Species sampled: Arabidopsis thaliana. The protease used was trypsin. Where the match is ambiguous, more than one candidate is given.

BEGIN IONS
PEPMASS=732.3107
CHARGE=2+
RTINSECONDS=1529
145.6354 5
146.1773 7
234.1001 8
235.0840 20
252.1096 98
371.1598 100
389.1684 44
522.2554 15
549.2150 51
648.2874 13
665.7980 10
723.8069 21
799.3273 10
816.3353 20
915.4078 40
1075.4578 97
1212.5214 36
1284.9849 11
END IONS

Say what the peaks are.
371.16 [b(3)-H2O], 252.11 [b(2)], 1075.46 [y(10)], 549.22 [y(5)], 389.17 [b(3)], 915.41 [b(8)], 1212.52 [y(11)], 723.81 [prec-NH3(2+)], 816.34 [b(7)], 235.08 [b(2)-NH3], 522.26 [b(9)(2+)], 648.29 [y(6)], 665.80 [b(12)(2+)], 234.10 [b(2)-H2O]

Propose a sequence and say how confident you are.
* HNHPSNEVKGDDD 0.99

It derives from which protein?
DNA ligase 1 (LIG1, Q42572), residues 778 to 790 (not unique: other genes encoding it, 2).